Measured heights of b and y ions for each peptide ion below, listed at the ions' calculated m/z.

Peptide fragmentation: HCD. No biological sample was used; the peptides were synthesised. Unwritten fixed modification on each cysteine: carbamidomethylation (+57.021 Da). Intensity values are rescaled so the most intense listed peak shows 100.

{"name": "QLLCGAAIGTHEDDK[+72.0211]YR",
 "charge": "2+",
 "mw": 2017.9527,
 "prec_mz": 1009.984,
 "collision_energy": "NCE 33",
 "mz": [175.119, 242.150, 338.182, 355.234, 538.298, 653.325, 768.352, 897.395, 1034.454, 1135.501, 1192.523, 1305.607, 1376.644, 1504.703],
 "ab": [25.6, 52.4, 13.5, 30.4, 61.3, 44.8, 15.7, 27.9, 25.7, 17.2, 100.0, 29.3, 20.3, 25.1],
 "annotation": ["y1", "b2", "y2", "b3", "y3", "y4", "y5", "y6", "y7", "y8", "y9", "y10", "y11", "y13"]}

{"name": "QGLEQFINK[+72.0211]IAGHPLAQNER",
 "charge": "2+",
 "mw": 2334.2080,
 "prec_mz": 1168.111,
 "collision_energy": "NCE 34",
 "mz": [175.119, 186.087, 299.171, 304.162, 418.204, 428.214, 546.263, 617.300, 827.437, 964.496, 1021.517, 1092.554, 1205.639, 1405.755, 1508.786, 1519.798, 1632.882, 1779.950],
 "ab": [22.4, 7.7, 11.9, 4.1, 10.7, 14.1, 8.4, 13.9, 100.0, 15.9, 34.1, 56.9, 31.9, 14.9, 5.2, 30.2, 15.9, 5.3],
 "annotation": ["y1", "b2", "b3", "y2", "y3", "b4", "y4", "y5", "y7", "y8", "y9", "y10", "y11", "y12", "b13", "y13", "y14", "y15"]}

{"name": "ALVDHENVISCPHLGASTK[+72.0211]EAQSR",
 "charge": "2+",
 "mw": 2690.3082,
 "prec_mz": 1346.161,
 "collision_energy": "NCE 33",
 "mz": [175.119, 185.128, 262.151, 461.247, 536.283, 590.289, 665.325, 736.851, 779.368, 878.437, 978.485, 991.521, 1049.522, 1078.553, 1106.544, 1219.628, 1356.687, 1453.739],
 "ab": [11.9, 10.1, 11.2, 33.7, 19.9, 14.8, 40.5, 10.0, 57.8, 70.0, 18.5, 36.9, 17.3, 9.3, 76.9, 33.5, 13.2, 100.0],
 "annotation": ["y1", "b2", "y2", "y4", "b5", "y5", "b6", "b13^2", "b7", "b8", "y8", "b9", "y9", "b10", "y10", "y11", "y12", "y13"]}

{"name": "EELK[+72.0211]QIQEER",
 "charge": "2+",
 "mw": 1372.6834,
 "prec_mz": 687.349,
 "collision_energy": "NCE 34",
 "mz": [175.119, 259.092, 304.162, 372.177, 433.204, 501.764, 561.263, 572.293, 600.293, 674.347, 802.405, 1002.521, 1115.605],
 "ab": [34.9, 63.2, 26.2, 6.1, 23.6, 6.3, 47.2, 4.4, 3.8, 65.3, 100.0, 58.3, 26.1],
 "annotation": ["y1", "b2", "y2", "b3", "y3", "y7^2", "y4", "b4", "b9^2", "y5", "y6", "y7", "y8"]}

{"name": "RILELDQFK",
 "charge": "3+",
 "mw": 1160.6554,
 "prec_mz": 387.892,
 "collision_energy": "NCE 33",
 "mz": [147.113, 270.192, 294.181, 383.277, 422.240, 512.319, 537.267, 625.403, 650.351, 740.430, 779.393],
 "ab": [46.2, 84.9, 48.4, 88.2, 11.5, 100.0, 50.9, 4.3, 19.6, 2.8, 3.9],
 "annotation": ["y1", "b2", "y2", "b3", "y3", "b4", "y4", "b5", "y5", "b6", "y6"]}

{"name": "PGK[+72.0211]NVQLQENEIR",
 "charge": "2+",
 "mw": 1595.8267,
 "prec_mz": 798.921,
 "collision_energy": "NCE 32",
 "mz": [155.081, 175.119, 288.203, 348.687, 355.198, 394.698, 405.229, 417.246, 469.241, 515.270, 531.289, 568.309, 590.801, 655.323, 660.331, 696.367, 721.884, 750.394, 788.390, 809.452, 901.474, 937.510, 1029.532, 1066.553, 1128.601, 1180.596, 1242.644, 1309.638, 1422.722, 1442.760, 1499.781],
 "ab": [10.6, 38.1, 35.1, 0.7, 85.0, 0.5, 1.9, 7.4, 66.4, 1.0, 18.9, 40.3, 0.5, 1.4, 27.1, 14.8, 3.2, 1.7, 58.5, 7.3, 80.5, 3.2, 100.0, 3.3, 36.4, 0.7, 52.7, 3.2, 1.2, 3.3, 13.1],
 "annotation": ["b2", "y1", "y2", "b6^2", "b3", "y6^2", "b7^2", "y3", "b4", "y8^2", "y4", "b5", "b10^2", "b11^2", "y5", "b6", "y11^2", "y12^2", "y6", "b7", "y7", "b8", "y8", "b9", "y9", "b10", "y10", "b11", "b12", "y11", "y12"]}

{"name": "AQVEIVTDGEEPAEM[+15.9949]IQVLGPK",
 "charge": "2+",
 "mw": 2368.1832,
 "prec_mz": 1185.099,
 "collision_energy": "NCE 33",
 "mz": [147.113, 200.103, 244.166, 299.171, 301.187, 414.271, 428.214, 513.340, 541.298, 640.366, 641.398, 754.482, 901.518, 1030.560, 1198.650, 1327.693, 1456.735, 1513.757, 1628.784, 1729.831, 1828.900],
 "ab": [3.7, 100.0, 17.9, 61.8, 39.8, 28.7, 97.0, 18.0, 56.3, 17.1, 23.9, 12.2, 7.1, 6.3, 62.7, 14.2, 6.2, 25.7, 18.4, 25.2, 18.1],
 "annotation": ["y1", "b2", "y2", "b3", "y3", "y4", "b4", "y5", "b5", "b6", "y6", "y7", "y8", "y9", "y11", "y12", "y13", "y14", "y15", "y16", "y17"]}

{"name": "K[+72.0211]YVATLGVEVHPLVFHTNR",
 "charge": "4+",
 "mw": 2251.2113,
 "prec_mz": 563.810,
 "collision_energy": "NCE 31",
 "mz": [175.119, 264.138, 364.187, 374.205, 390.210, 403.226, 443.748, 450.242, 456.250, 463.255, 483.265, 492.275, 502.272, 527.268, 534.292, 539.967, 560.804, 573.649, 597.328, 630.351, 635.340, 635.346, 674.337, 748.424, 752.905, 773.405, 805.445, 809.447, 859.970, 863.482, 886.489, 895.489, 945.023, 982.536, 983.542, 1026.555, 1033.556, 1120.601, 1219.669, 1269.684],
 "ab": [54.2, 13.2, 61.8, 53.6, 43.9, 14.0, 0.7, 22.6, 1.8, 42.0, 19.8, 46.1, 21.2, 10.8, 10.2, 5.0, 25.1, 4.3, 8.5, 20.2, 34.8, 34.8, 31.7, 7.1, 56.7, 9.0, 2.0, 30.7, 10.1, 2.8, 25.8, 21.8, 2.3, 1.3, 100.0, 0.9, 0.9, 15.5, 2.1, 1.2],
 "annotation": ["y1", "y4^2", "b2", "y9^3", "y3", "b7^2", "y7^2", "y11^3", "b12^3", "b3", "y12^3", "y8^2", "y13^3", "y4", "b4", "y14^3", "y9^2", "y15^3", "y16^3", "y17^3", "b5", "b11^2", "y5", "b6", "y13^2", "y6", "b7", "y14^2", "y15^2", "b15^2", "y7", "y16^2", "y17^2", "b17^2", "y8", "y18^2", "b9", "y9", "y10", "b11"]}

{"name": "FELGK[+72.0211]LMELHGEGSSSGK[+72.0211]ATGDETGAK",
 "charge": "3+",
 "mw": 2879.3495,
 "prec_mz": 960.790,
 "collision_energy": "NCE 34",
 "mz": [147.113, 218.150, 275.171, 277.118, 376.219, 505.262, 620.289, 635.829, 677.310, 778.358, 849.395, 874.390, 1049.511, 1106.532, 1193.564, 1270.650, 1280.596, 1303.600, 1367.629, 1367.629, 1424.650, 1513.736, 1610.714, 1747.773],
 "ab": [22.5, 3.9, 14.3, 76.7, 20.2, 18.0, 5.2, 21.7, 23.7, 23.3, 26.3, 9.1, 6.0, 11.6, 7.4, 100.0, 6.9, 5.9, 12.6, 12.6, 10.1, 7.3, 16.8, 6.7],
 "annotation": ["y1", "y2", "y3", "b2", "y4", "y5", "y6", "b10^2", "y7", "y8", "y9", "y18^2", "y10", "y11", "y12", "b10", "y13", "b24^2", "y14", "b26^2", "y15", "b13", "y17", "y18"]}

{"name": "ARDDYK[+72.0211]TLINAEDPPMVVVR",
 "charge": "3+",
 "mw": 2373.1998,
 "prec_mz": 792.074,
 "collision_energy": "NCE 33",
 "mz": [175.119, 228.146, 274.187, 350.712, 373.256, 399.239, 411.193, 458.199, 461.717, 472.324, 518.259, 574.801, 603.365, 621.263, 667.341, 700.417, 797.470, 821.379, 912.497, 922.427, 1035.510, 1041.540, 1112.577, 1148.595, 1226.620, 1262.638, 1333.675, 1339.704, 1462.717, 1577.744],
 "ab": [9.1, 0.7, 1.2, 4.6, 3.6, 20.8, 2.6, 4.4, 5.3, 2.7, 2.5, 1.1, 3.9, 4.5, 9.4, 15.3, 100.0, 8.5, 9.5, 13.2, 26.3, 6.5, 5.1, 12.9, 10.2, 3.4, 1.2, 1.5, 1.3, 7.7],
 "annotation": ["y1", "b2", "y2", "y6^2", "y3", "y7^2", "b6^2", "b4", "b7^2", "y4", "b8^2", "b9^2", "y5", "b5", "b11^2", "y6", "y7", "b6", "y8", "b7", "b8", "y9", "y10", "b9", "y11", "b10", "b11", "y12", "b12", "b13"]}

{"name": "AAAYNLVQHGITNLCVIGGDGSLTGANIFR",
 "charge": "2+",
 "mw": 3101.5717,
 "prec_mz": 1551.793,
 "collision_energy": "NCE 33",
 "mz": [143.081, 175.119, 214.119, 322.187, 377.182, 435.271, 491.225, 604.309, 677.373, 703.377, 778.421, 831.436, 968.495, 1025.516, 1035.558, 1136.579, 1138.600, 1150.585, 1200.608, 1207.607, 1239.648, 1250.142, 1264.628, 1353.691, 1363.706, 1377.712, 1445.237, 1466.775, 1476.781, 1636.811, 1838.958, 1863.938, 1964.986],
 "ab": [3.6, 18.3, 11.5, 5.4, 6.9, 4.8, 10.4, 33.5, 22.8, 13.9, 14.5, 10.7, 18.7, 28.4, 100.0, 22.1, 18.4, 7.7, 6.6, 11.6, 7.4, 8.0, 74.2, 9.4, 6.9, 28.0, 6.2, 6.5, 16.4, 25.1, 12.2, 9.2, 14.4],
 "annotation": ["b2", "y1", "b3", "y2", "b4", "y3", "b5", "b6", "y6", "b7", "y7", "b8", "b9", "b10", "y10", "y22^2", "b11", "y11", "y23^2", "y12", "b12", "y24^2", "y13", "b13", "y26^2", "y14", "y27^2", "b14", "y15", "y16", "b17", "y18", "y19"]}

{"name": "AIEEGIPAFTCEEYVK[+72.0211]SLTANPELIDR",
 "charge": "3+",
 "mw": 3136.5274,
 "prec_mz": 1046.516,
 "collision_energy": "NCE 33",
 "mz": [175.119, 185.128, 290.146, 500.235, 613.319, 742.409, 856.452, 927.489, 1028.537, 1029.525, 1228.653, 1428.769],
 "ab": [100.0, 15.9, 12.3, 22.7, 12.0, 29.4, 13.8, 22.9, 31.7, 18.2, 36.9, 19.1],
 "annotation": ["y1", "b2", "y2", "b5", "b6", "y6", "y7", "y8", "y9", "b10", "y11", "y12"]}